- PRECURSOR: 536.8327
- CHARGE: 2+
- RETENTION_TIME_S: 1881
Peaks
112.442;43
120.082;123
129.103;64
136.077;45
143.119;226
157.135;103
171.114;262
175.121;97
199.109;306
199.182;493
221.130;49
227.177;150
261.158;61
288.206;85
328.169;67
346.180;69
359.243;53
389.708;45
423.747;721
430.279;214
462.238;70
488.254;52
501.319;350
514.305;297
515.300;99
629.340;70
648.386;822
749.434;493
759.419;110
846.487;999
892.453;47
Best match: LLPTFAAIAR
Assignment confidence: 99%
PTMs: none; Chemical formula: C51H85N13O12; Calculated monoisotopic mass: 1071.6441 Da; Explained intensity: 79%; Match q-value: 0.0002; Measured neutral mass: 1071.651 Da
Peak labels: y1 at 175.121, y3 at 359.243, y4 at 430.279, y5 at 501.319, y6 at 648.386, y7 at 749.434, y8 at 846.487, y8++ at 423.747, b2 at 227.177, a2 at 199.182, PT-CO internal at 171.114, PT internal at 199.109, PTF-H2O internal at 328.169, PTF internal at 346.180, PTFAA internal at 488.254, imm. F at 120.082

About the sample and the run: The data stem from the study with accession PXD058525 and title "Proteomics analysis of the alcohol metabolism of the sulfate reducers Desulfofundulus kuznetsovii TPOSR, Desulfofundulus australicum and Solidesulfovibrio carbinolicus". enzyme=trypsin. Instrument: Orbitrap Exploris 480; fragmentation: HCD.